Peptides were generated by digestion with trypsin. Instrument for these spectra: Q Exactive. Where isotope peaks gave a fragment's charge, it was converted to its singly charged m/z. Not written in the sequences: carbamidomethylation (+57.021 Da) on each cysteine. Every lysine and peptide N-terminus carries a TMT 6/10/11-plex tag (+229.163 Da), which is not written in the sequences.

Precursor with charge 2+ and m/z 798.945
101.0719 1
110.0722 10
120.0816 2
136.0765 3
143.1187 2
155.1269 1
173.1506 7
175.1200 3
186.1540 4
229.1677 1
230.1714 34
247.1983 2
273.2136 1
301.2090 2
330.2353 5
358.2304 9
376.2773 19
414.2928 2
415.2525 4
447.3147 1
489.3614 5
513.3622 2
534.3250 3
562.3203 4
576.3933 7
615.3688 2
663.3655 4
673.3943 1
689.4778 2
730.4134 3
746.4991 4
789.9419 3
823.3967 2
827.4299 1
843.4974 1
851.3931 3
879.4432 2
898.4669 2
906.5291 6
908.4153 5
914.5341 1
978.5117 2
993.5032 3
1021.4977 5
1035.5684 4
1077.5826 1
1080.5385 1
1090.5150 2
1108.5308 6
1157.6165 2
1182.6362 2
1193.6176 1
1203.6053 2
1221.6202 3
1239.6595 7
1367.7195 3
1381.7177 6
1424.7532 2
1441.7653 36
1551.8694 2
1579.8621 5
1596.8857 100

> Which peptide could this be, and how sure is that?
QGFECGLSIK (very strong, 99%)

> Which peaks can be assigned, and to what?
101.0719 = immonium Q, 120.0816 = immonium F, 230.1714 = intact tag, 330.2353 = a1, 358.2304 = b1, 376.2773 = y1, 415.2525 = b2, 489.3614 = y2, 534.3250 = a3, 562.3203 = b3, 576.3933 = y3, 689.4778 = y4, 746.4991 = y5, 789.9419 = precursor-H2O^2, 823.3967 = a5, 851.3931 = b5, 906.5291 = y6, 908.4153 = b6, 993.5032 = a7, 1021.4977 = b7, 1035.5684 = y7, 1080.5385 = a8, 1090.5150 = b8-H2O, 1108.5308 = b8, 1182.6362 = y8, 1193.6176 = a9, 1203.6053 = b9-H2O, 1221.6202 = b9, 1239.6595 = y9, 1596.8857 = precursor

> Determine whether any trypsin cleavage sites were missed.
It has none.